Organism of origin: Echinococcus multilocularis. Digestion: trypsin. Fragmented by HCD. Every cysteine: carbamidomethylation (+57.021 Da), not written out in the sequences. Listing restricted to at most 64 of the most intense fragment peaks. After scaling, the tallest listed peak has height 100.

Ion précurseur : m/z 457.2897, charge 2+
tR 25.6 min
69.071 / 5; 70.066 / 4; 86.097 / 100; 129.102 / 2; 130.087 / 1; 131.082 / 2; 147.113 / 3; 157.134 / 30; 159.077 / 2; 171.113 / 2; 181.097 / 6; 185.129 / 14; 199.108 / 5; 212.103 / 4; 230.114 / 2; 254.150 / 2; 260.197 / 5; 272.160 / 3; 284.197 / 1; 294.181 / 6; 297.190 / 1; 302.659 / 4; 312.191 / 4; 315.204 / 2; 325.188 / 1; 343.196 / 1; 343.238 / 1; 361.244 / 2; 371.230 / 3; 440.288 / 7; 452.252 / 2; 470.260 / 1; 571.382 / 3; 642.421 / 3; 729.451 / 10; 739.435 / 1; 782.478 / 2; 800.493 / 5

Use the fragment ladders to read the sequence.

The neutral mass is 912.565 Da for the 2+ precursor at m/z 457.2897.

y fragments, read from the C-terminus, starting with one water and one proton (19.018):
y1 147.113: +128.095 = K
y2 260.197: +113.084 = L/I
y3 361.244: +101.047 = T
y5 571.382: +210.138 = maybe L/I + P; order not shown
y6 642.421: +71.039 = A
y7 729.451: +87.030 = S
y8 800.493: +71.042 = A
Subtracting the last y ion from MH+: 113.08 = L/I

b-ion series, N-terminus onward, starting at 1.007 (a proton):
b2 185.129: +184.122 = maybe A + L/I; order not shown
b3 272.160: +87.031 = S
b4 343.196: +71.036 = A

Combined: LASA(210.138 Da)TLK. These steps give only the mass of each gap. L = Leu or Ile.

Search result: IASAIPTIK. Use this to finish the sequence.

210.138: IP, 210.137 by calculation
The whole peptide comes to 912.564 Da, against 912.565 measured.

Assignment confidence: very high, 99%
Peak labels: Imm-L/I at 86.097, a_2 at 157.134, b_2 at 185.129, y_7 at 729.451, y_4-H2O at 440.288, IPT-H2O internal at 294.181, PT-H2O internal at 181.097, y_2 at 260.197, y_8 at 800.493, PT internal at 199.108, ASA-H2O internal at 212.103, Imm-P at 70.066, IPT internal at 312.191, y_1 at 147.113, b_3 at 272.160, y_6 at 642.421, y_5 at 571.382, AS internal at 159.077, a_4 at 315.204, ASA internal at 230.114, b_3-H2O at 254.150, y_3 at 361.244, y_8-H2O at 782.478, AS-CO internal at 131.082, y_1-H2O at 129.102, PT-CO internal at 171.113, b_4-H2O at 325.188, y_1-NH3 at 130.087, b_4 at 343.196, y_3-H2O at 343.238